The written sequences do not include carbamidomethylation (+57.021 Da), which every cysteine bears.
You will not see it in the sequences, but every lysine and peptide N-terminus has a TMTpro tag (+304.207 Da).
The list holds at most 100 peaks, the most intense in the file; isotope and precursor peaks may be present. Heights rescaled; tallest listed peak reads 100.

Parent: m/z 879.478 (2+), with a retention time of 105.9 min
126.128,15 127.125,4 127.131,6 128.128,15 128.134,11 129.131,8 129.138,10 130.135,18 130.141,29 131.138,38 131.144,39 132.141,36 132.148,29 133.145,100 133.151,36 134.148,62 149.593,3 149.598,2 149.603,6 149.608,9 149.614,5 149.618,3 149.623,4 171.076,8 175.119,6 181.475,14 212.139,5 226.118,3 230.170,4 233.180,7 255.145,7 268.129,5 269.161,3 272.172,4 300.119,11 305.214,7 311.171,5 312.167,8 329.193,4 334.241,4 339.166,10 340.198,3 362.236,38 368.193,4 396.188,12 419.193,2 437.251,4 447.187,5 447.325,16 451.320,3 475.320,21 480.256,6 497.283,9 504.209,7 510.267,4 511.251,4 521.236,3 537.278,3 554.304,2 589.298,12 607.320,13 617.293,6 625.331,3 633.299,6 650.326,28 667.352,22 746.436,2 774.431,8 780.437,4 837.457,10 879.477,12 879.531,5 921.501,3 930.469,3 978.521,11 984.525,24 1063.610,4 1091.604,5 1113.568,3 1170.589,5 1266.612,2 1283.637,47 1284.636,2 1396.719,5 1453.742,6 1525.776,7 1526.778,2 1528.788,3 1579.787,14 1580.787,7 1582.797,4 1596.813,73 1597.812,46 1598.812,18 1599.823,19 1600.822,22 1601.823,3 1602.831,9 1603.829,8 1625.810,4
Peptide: GLP(ox)GEFGLP(ox)GPAGPR
Assignment confidence: highly likely
Modified residues: oxidation on P3 and oxidation on P9; Formula: C73[13C]7H125N19[15N]2O23; Theoretical neutral mass: 1756.9433 Da; Explained intensity: 69%; Protein: Collagen alpha-2(I) chain (Col1a2, Q01149); Taxon: Mus musculus; Order not fixed by the main ion series: P11-A12
Marked peaks: 175.119 y1, 272.172 y2, 329.193 y3, 497.283 y5, 554.304 y6, 667.352 y7, 780.437 y8, 837.457 y9, 984.525 y10, 1113.568 y11, 1170.589 y12, 1283.637 y13, 1396.719 y14, 362.236 b1, 475.320 b2, 774.431 b5, 921.501 b6, 978.521 b7, 1091.604 b8, 255.145 y2-NH3, 312.167 y3-NH3, 480.256 y5-NH3, 537.278 y6-NH3, 650.326 y7-NH3, 1266.612 y13-NH3, 334.241 a1, 447.325 a2, 746.436 a5, 1063.610 a8, 879.477 p^2+, 171.076 P(ox)G internal, 226.118 GPA internal, 268.129 P(ox)GP internal, 300.119 P(ox)GE internal, 339.166 P(ox)GPA internal, 396.188 P(ox)GPAG internal, 447.187 P(ox)GEF internal, 504.209 P(ox)GEFG internal, 617.293 P(ox)GEFGL internal, 305.214 cleaved tag, 126.128 reporter, 127.125 reporter, 127.131 reporter, 128.128 reporter, 128.134 reporter, 129.131 reporter, 129.138 reporter, 130.135 reporter, 130.141 reporter, 131.138 reporter, 131.144 reporter, 132.141 reporter, 132.148 reporter, 133.145 reporter, 133.151 reporter, 134.148 reporter, 1284.636 y13 isotope

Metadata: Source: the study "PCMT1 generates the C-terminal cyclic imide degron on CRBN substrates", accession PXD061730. Organisms in this study: Homo sapiens and Mus musculus. Recorded for this sample: run type: fraction series; material: hippocampus; tmt channels: wild type and Crbn knockout mice (4 each); fraction: 10. Proteins were digested with trypsin. Peptides were fragmented with HCD and the spectra were recorded on Orbitrap Eclipse.